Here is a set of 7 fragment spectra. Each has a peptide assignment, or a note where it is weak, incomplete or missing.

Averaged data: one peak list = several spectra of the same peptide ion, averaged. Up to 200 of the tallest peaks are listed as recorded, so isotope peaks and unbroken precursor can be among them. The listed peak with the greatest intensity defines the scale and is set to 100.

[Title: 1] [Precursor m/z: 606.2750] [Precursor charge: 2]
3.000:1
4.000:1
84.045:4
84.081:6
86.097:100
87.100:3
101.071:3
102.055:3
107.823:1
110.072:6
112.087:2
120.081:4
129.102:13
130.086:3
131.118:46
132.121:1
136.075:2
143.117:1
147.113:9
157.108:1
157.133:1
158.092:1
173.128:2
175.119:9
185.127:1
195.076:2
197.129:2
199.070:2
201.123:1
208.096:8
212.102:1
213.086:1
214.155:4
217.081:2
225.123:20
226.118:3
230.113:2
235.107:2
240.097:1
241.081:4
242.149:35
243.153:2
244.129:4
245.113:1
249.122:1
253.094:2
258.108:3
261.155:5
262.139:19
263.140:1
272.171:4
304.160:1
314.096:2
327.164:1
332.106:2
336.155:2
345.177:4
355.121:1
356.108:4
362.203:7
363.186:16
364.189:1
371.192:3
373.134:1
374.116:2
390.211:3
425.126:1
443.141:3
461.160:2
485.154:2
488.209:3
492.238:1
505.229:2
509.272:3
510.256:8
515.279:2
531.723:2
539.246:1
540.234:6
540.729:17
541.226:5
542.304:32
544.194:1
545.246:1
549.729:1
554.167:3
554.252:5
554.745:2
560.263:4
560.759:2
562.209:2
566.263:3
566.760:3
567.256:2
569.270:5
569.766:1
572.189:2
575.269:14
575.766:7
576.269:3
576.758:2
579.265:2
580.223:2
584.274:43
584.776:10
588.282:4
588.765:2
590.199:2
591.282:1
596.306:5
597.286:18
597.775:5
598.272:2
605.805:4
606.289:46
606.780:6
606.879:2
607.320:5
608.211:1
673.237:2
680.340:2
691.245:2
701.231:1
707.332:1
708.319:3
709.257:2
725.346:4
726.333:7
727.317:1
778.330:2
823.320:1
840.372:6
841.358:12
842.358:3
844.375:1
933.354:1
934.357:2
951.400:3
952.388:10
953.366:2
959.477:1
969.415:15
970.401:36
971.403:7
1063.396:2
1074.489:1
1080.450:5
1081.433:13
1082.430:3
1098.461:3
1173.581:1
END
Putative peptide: LQEDESF[+0.9840]TNK
Probability: 99%
Calculated monoisotopic mass: 1210.5354 Da
Backbone bonds with an ion: 9 of 9
Protein match: Cysteine synthase A (cysK, P0ABK5)
Residues the ladder does not order: none
Fragment assignments: 84.045 [imm E-H2O], 84.081 [imm K-NH3], 86.097 [imm L/I], 87.100 [imm L/I M+1], 101.071 [imm Q], 102.055 [imm E], 120.081 [imm F], 129.102 [y1-H2O], 130.086 [y1-NH3], 147.113 [y1], 199.070 [int(ES-H2O)], 214.155 [a2], 217.081 [int(ES)], 225.123 [b2-NH3], 230.113 [int(QE-CO)], 240.097 [int(QE-H2O)], 242.149 [b2], 243.153 [b2 M+1], 244.129 [y2-NH3], 258.108 [int(QE)], 261.155 [y2], 314.096 [int(DES-H2O)], 332.106 [int(DES)], 345.177 [y3-NH3], 355.121 [int(QED-H2O)], 356.108 [int(EDE-H2O)], 362.203 [y3], 371.192 [b3], 373.134 [int(QED)], 374.116 [int(EDE)], 492.238 [y4-H2O], 510.256 [y4], 540.729 [y9-H2O++], 541.226 [y9-H2O++ M+1], 549.729 [y9++], 597.286 [y5], 708.319 [y6-H2O], 726.333 [y6], 841.358 [y7], 842.358 [y7 M+1], 934.357 [b8-NH3], 951.400 [b8], 952.388 [y8-H2O], 953.366 [y8-NH3], 970.401 [y8], 971.403 [y8 M+1], 1080.450 [y9-H2O], 1081.433 [y9-NH3], 1082.430 [y9-NH3 M+1], 1098.461 [y9]

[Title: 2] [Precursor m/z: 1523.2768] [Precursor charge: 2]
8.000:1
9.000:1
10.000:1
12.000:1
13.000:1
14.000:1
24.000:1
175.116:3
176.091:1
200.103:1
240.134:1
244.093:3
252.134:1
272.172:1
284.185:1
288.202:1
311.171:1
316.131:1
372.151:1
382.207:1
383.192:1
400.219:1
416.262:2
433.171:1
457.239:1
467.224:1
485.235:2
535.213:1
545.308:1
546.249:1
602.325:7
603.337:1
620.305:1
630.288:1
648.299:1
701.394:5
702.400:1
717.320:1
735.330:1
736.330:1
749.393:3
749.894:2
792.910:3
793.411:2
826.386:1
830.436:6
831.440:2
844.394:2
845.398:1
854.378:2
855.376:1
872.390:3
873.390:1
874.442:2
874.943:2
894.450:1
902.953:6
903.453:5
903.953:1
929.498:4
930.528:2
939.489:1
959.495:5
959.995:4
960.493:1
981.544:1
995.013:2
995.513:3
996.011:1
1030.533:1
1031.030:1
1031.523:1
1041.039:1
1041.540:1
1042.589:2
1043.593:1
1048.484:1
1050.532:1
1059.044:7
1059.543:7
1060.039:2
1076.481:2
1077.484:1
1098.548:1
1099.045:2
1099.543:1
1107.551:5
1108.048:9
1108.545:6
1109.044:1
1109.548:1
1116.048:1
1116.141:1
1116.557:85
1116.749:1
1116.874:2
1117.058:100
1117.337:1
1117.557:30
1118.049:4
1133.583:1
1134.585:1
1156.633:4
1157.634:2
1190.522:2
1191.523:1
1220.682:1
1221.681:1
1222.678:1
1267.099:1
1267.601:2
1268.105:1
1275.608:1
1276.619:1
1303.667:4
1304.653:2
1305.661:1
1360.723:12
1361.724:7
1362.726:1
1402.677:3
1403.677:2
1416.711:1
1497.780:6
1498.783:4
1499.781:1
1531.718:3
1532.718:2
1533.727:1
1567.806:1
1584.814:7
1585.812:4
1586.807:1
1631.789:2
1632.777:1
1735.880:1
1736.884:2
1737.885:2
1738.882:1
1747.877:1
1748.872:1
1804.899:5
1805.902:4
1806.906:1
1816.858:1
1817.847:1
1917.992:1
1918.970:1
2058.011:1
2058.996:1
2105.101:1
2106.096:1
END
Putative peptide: TVQPLM[+15.9949]KDGAALGYSHGFNIVEVGEQIR
Probability: 99%
Calculated monoisotopic mass: 3044.5390 Da
Backbone bonds with an ion: 18 of 27
Protein match: Ketol-acid reductoisomerase (NADP(+)) (ilvC, P05793)
Residues the ladder does not order: T1-K7, D8-G9, G17-F18, I20-V21
Fragment assignments: 175.116 [y1], 200.103 [int(GAA)], 244.093 [int(DGA)], 288.202 [y2], 311.171 [b3-H2O], 416.262 [y3], 545.308 [y4], 602.325 [y5], 603.337 [y5 M+1], 701.394 [y6], 702.400 [y6 M+1], 792.910 [y14++], 793.411 [y14++ M+1], 830.436 [y7], 831.440 [y7 M+1], 874.442 [y15++], 874.943 [y15++ M+1], 902.953 [y16++], 903.453 [y16++ M+1], 903.953 [y16++ M+2], 959.495 [y17++], 959.995 [y17++ M+1], 960.493 [y17++ M+2], 995.013 [y18++], 995.513 [y18++ M+1], 996.011 [y18++ M+2], 1030.533 [y19++], 1031.030 [y19++ M+1], 1031.523 [y19++ M+2], 1042.589 [y9], 1043.593 [y9 M+1], 1107.551 [y21-H2O++], 1108.048 [y21-NH3++], 1108.545 [y21-NH3++ M+1], 1109.044 [y21-NH3++ M+2], 1109.548 [y21-NH3++ M+3], 1116.557 [y21++], 1117.058 [y21++ M+1], 1117.557 [y21++ M+2], 1118.049 [y21++ M+3], 1156.633 [y10], 1157.634 [y10 M+1], 1360.723 [y12], 1361.724 [y12 M+1], 1362.726 [y12 M+2], 1497.780 [y13], 1498.783 [y13 M+1], 1499.781 [y13 M+2], 1584.814 [y14], 1585.812 [y14 M+1], 1586.807 [y14 M+2], 1747.877 [y15], 1748.872 [y15 M+1], 1804.899 [y16], 1805.902 [y16 M+1], 1806.906 [y16 M+2], 1917.992 [y17], 1918.970 [y17 M+1]

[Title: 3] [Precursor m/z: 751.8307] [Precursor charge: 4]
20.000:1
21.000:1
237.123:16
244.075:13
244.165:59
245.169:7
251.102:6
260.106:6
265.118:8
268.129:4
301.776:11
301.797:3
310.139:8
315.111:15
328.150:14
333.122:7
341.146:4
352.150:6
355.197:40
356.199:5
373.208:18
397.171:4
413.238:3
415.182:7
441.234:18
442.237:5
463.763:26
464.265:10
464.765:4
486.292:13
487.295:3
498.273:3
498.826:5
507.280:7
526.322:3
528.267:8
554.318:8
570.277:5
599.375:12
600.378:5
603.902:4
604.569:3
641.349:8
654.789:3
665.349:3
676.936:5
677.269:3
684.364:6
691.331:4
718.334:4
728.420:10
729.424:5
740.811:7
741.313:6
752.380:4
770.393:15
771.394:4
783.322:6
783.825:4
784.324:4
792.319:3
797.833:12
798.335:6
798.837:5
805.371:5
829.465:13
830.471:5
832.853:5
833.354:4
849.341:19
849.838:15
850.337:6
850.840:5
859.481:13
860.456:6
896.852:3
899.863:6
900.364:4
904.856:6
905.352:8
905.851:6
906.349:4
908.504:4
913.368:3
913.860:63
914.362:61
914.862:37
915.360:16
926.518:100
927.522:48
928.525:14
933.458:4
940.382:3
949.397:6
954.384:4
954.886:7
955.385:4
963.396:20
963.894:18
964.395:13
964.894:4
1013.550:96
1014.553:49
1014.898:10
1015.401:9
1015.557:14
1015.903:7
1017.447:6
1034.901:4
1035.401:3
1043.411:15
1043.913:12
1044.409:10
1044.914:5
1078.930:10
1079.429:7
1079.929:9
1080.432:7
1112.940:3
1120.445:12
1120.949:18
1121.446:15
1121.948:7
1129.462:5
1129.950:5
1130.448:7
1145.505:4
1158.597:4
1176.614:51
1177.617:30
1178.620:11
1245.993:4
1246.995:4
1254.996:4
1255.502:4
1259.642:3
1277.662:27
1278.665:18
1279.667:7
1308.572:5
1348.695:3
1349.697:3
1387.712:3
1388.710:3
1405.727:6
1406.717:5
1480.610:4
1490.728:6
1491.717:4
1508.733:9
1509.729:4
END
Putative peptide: CKSPDQYGDNC[+57.0215]EVCGATYSPTELIEPK
Probability: 99%
Calculated monoisotopic mass: 3003.2936 Da
Backbone bonds with an ion: 13 of 26
Protein match: Methionine--tRNA ligase (metG, P00959)
Residues the ladder does not order: C1-V13, P26-K27
Fragment assignments: 237.123 [int(TY-CO)], 244.165 [y2], 245.169 [y2 M+1], 251.102 [int(YS)], 260.106 [int(VCG)], 265.118 [int(TY)], 310.139 [int(PTE-H2O)], 328.150 [int(PTE)], 333.122 [int(CGAT)], 341.146 [int(PDQ)], 352.150 [int(TYS)], 355.197 [y3-H2O], 356.199 [y3-H2O M+1], 373.208 [y3], 415.182 [int(SPTE)], 441.234 [int(PTEL)], 442.237 [int(PTEL) M+1], 463.763 [y8++], 464.265 [y8++ M+1], 464.765 [y8++ M+2], 486.292 [y4], 487.295 [y4 M+1], 498.273 [y9-H2O++], 507.280 [y9++], 554.318 [int(PTELI)], 599.375 [y5], 600.378 [y5 M+1], 728.420 [y6], 729.424 [y6 M+1], 829.465 [y7], 830.471 [y7 M+1], 908.504 [y8-H2O], 926.518 [y8], 927.522 [y8 M+1], 928.525 [y8 M+2], 1013.550 [y9], 1014.553 [y9 M+1], 1015.557 [y9 M+2], 1129.950 [b21-H2O++], 1130.448 [b21-H2O++ M+1], 1158.597 [y10-H2O], 1176.614 [y10], 1177.617 [y10 M+1], 1178.620 [y10 M+2], 1259.642 [y11-H2O], 1277.662 [y11], 1278.665 [y11 M+1], 1279.667 [y11 M+2], 1348.695 [y12], 1349.697 [y12 M+1], 1387.712 [y13-H2O], 1388.710 [y13-H2O M+1], 1405.727 [y13], 1406.717 [y13 M+1], 1490.728 [y14-H2O], 1491.717 [y14-H2O M+1], 1508.733 [y14], 1509.729 [y14 M+1]

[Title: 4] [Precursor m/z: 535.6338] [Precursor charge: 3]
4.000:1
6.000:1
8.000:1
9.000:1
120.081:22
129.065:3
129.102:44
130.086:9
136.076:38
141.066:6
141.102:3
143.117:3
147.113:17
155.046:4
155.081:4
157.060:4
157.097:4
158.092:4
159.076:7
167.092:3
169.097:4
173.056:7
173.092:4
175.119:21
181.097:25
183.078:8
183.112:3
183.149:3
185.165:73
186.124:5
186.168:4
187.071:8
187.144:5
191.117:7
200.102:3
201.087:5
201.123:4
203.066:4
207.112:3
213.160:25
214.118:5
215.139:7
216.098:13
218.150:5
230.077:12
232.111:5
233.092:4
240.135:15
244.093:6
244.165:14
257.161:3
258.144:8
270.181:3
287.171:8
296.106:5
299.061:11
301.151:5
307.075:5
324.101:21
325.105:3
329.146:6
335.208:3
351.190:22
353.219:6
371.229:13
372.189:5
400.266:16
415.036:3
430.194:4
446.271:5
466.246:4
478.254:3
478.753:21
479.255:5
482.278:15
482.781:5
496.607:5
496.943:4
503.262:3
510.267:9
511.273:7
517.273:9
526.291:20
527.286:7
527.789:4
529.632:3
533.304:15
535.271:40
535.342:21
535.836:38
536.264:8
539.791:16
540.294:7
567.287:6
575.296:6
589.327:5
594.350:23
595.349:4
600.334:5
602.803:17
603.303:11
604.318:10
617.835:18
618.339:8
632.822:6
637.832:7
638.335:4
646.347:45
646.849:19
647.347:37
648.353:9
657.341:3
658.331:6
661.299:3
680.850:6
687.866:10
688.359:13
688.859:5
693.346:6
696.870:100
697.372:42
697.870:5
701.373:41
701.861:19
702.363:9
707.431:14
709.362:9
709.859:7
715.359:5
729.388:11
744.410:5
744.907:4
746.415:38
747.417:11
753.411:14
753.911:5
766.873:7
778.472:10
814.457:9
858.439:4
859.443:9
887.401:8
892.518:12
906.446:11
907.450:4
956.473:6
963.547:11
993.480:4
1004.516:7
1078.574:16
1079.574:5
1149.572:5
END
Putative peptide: VLTGGVDANALH[+57.0215]RPK
Probability: 99%
Calculated monoisotopic mass: 1603.8794 Da
Backbone bonds with an ion: 14 of 14
Protein match: Transcription termination factor Rho (rho, P0AG30)
Residues the ladder does not order: none
Fragment assignments: 129.102 [y1-H2O], 130.086 [y1-NH3], 141.066 [int(TG-H2O)], 147.113 [y1], 157.097 [int(GV)], 159.076 [int(TG)], 185.165 [a2], 186.168 [a2 M+1], 187.071 [int(DA)], 187.144 [int(LT-CO)], 213.160 [b2], 214.118 [int(GGV)], 215.139 [int(LT)], 216.098 [int(TGG)], 244.165 [y2], 329.146 [int(GGVD)], 351.190 [int(H[+57.0215]R)], 353.219 [b4-H2O], 371.229 [b4], 400.266 [y3], 482.278 [y8++], 482.781 [y8++ M+1], 529.632 [precursor-H2O+++], 539.791 [y9++], 540.294 [y9++ M+1], 589.327 [y10++], 594.350 [y4], 595.349 [y4 M+1], 617.835 [y11++], 618.339 [y11++ M+1], 637.832 [y12-NH3++], 638.335 [y12-NH3++ M+1], 646.347 [y12++], 646.849 [y12++ M+1], 687.866 [y13-H2O++], 688.359 [y13-NH3++], 688.859 [y13-NH3++ M+1], 696.870 [y13++], 697.372 [y13++ M+1], 697.870 [y13++ M+2], 707.431 [y5], 744.410 [y14-H2O++], 744.907 [y14-H2O++ M+1], 753.411 [y14++], 753.911 [y14++ M+1], 778.472 [y6], 892.518 [y7], 963.547 [y8], 1078.574 [y9], 1079.574 [y9 M+1]

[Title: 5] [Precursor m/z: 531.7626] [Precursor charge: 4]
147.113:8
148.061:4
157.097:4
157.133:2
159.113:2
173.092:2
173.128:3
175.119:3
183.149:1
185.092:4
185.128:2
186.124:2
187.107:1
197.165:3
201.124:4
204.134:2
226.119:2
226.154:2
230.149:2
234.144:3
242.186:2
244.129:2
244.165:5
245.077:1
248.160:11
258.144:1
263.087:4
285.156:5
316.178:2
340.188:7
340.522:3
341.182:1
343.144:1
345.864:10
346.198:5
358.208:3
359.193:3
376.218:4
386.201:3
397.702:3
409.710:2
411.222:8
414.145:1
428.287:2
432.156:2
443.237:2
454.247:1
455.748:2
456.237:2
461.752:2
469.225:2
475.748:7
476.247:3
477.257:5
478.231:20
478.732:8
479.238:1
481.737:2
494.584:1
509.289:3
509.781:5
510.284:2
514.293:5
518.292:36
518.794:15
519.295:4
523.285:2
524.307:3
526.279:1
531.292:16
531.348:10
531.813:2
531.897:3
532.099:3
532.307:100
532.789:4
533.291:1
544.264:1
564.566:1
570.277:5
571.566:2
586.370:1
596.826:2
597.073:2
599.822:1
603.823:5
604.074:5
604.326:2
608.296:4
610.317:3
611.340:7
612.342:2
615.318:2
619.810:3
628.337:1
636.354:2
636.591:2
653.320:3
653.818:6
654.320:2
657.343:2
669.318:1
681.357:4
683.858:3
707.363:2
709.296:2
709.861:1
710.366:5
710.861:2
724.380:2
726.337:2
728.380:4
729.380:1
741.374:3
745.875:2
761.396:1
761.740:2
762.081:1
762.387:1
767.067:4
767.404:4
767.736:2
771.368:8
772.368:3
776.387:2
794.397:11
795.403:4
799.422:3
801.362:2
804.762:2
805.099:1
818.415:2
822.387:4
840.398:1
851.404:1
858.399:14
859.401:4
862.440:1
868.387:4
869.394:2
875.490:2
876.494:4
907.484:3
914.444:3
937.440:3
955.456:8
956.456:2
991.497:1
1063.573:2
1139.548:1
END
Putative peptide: KIS[+42.0106]VM[+15.9949]GHGMGIPSC[+57.0215]SIYTK
Probability: 60%
Runners-up: KIS[+42.0106]VMGHGM[+15.9949]GIPSC[+57.0215]SIYTK (confidence 40%)
Protein match: Purine nucleoside phosphorylase DeoD-type (deoD, P0ABP8)
Fragment assignments for the first candidate: 147.113 [y1], 230.149 [y2-H2O], 242.186 [b2], 248.160 [y2], 397.702 [b7-NH3++], 411.222 [y3], 432.156 [int(PSC[+57.0215]S)], 469.225 [y8-H2O++], 478.231 [y8++], 478.732 [y8++ M+1], 479.238 [y8++ M+2], 524.307 [y4], 611.340 [y5], 612.342 [y5 M+1], 771.368 [y6], 772.368 [y6 M+1], 840.398 [y7-H2O], 851.404 [b8-NH3], 858.399 [y7], 859.401 [y7 M+1], 937.440 [y8-H2O], 955.456 [y8], 956.456 [y8 M+1]

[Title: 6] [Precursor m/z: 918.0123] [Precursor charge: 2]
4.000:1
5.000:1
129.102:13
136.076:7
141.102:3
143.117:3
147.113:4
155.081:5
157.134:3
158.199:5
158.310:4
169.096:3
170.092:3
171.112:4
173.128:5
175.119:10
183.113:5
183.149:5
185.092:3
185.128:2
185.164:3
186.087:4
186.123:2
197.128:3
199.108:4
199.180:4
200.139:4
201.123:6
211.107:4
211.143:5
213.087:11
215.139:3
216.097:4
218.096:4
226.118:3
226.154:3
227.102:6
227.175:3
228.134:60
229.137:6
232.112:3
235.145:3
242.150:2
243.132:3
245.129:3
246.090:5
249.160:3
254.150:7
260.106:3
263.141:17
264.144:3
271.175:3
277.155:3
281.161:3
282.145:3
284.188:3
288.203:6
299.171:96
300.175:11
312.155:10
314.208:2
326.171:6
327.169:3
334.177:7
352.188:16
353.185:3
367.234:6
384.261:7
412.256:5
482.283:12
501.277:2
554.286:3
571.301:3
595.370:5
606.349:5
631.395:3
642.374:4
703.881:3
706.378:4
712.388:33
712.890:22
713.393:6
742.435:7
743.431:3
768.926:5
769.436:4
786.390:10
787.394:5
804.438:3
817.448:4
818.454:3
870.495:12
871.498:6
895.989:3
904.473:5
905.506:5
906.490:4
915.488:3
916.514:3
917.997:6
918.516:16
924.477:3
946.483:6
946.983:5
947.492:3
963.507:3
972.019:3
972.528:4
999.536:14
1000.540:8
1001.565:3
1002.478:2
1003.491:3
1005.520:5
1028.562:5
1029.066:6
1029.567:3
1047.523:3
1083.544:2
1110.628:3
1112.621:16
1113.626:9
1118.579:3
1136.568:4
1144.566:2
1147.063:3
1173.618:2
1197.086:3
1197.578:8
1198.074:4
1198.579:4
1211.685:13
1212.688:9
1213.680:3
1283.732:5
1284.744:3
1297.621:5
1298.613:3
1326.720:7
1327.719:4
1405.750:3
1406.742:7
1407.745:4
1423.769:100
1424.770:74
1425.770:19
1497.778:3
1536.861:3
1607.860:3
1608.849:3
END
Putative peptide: LNALPDVLEQFIH[+57.0215]LR
Probability: 99%
Calculated monoisotopic mass: 1834.0101 Da
Backbone bonds with an ion: 13 of 14
Protein match: ATP synthase subunit delta (atpH, P0ABA4)
Residues the ladder does not order: L1-N2
Fragment assignments: 157.134 [int(AL-CO)], 175.119 [y1], 183.149 [int(LP-CO)], 185.092 [int(PD-CO)], 185.128 [int(AL)], 186.087 [int(NA)], 200.139 [a2], 211.107 [b2-NH3], 211.143 [int(LP)], 213.087 [int(PD)], 215.139 [int(LE-CO)], 228.134 [b2], 229.137 [b2 M+1], 243.132 [int(LE)], 271.175 [a3], 281.161 [b3-H2O], 282.145 [b3-NH3], 288.203 [y2], 299.171 [b3], 300.175 [b3 M+1], 312.155 [int(PDV)], 326.171 [int(LPD)], 327.169 [int(LPD) M+1], 384.261 [a4], 412.256 [b4], 482.283 [y3], 554.286 [int(PDVLE)], 595.370 [y4], 606.349 [y9++], 703.881 [y11-NH3++], 706.378 [b7-NH3], 712.388 [y11++], 712.890 [y11++ M+1], 713.393 [y11++ M+2], 742.435 [y5], 743.431 [y5 M+1], 768.926 [y12++], 769.436 [y12++ M+1], 870.495 [y6], 871.498 [y6 M+1], 999.536 [y7], 1000.540 [y7 M+1], 1112.621 [y8], 1113.626 [y8 M+1], 1211.685 [y9], 1212.688 [y9 M+1], 1213.680 [y9 M+2], 1326.720 [y10], 1327.719 [y10 M+1], 1405.750 [y11-H2O], 1406.742 [y11-NH3], 1407.745 [y11-NH3 M+1], 1423.769 [y11], 1424.770 [y11 M+1], 1425.770 [y11 M+2], 1536.861 [y12]

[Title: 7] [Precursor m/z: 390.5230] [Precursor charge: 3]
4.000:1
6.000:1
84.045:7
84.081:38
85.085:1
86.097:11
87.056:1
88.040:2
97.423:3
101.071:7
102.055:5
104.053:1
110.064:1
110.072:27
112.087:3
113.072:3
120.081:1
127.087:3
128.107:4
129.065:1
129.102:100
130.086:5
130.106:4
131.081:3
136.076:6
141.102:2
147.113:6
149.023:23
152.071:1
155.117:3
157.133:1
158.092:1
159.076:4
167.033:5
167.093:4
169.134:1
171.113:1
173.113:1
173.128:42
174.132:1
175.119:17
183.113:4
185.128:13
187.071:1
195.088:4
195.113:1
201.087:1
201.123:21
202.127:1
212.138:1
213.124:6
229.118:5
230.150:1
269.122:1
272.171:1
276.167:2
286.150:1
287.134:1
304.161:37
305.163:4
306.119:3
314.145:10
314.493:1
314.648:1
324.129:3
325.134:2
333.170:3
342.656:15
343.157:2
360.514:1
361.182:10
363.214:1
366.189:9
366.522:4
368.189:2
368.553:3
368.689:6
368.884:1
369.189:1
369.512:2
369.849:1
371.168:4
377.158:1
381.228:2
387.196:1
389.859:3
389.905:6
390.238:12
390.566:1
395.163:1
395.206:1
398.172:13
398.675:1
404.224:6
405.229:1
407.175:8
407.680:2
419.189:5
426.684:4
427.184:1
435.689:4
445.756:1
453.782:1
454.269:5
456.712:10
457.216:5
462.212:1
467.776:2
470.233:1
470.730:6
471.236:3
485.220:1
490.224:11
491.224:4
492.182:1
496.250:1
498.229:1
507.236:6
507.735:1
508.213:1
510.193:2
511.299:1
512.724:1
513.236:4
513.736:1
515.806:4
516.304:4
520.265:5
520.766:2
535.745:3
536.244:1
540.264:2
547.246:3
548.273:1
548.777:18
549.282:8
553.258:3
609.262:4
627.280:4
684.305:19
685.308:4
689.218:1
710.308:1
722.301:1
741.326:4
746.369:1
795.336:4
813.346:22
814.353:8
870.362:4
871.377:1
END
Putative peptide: VTVE[+57.0215]GHADER
Probability: 50%
Runners-up: VTVEGH[+57.0215]ADER (confidence 25%); [+57.0215]-VTVEGHADER (confidence 20%)
Protein match: Peptidoglycan-associated lipoprotein (pal, P0A912)
Fragment assignments for the first candidate: 84.045 [imm E-H2O], 88.040 [imm D], 102.055 [imm E], 110.072 [imm H], 112.087 [imm R-NH3], 158.092 [y1-NH3], 173.128 [a2], 174.132 [a2 M+1], 175.119 [y1], 183.113 [b2-H2O], 201.123 [b2], 202.127 [b2 M+1], 286.150 [y2-H2O], 287.134 [y2-NH3], 304.161 [y2], 305.163 [y2 M+1], 314.145 [y5++], 314.648 [y5++ M+1], 324.129 [int(HAD)], 342.656 [y6++], 343.157 [int(VE[+57.0215]G)], 419.189 [y3], 426.684 [y7-H2O++], 427.184 [y7-H2O++ M+1], 435.689 [y7++], 485.220 [y8++], 490.224 [y4], 491.224 [y4 M+1], 498.229 [b9++], 535.745 [y9++], 536.244 [y9++ M+1], 627.280 [y5], 684.305 [y6], 685.308 [y6 M+1], 870.362 [y7], 871.377 [y7 M+1]

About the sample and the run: Organism(s): Escherichia coli. Fragmentation: HCD.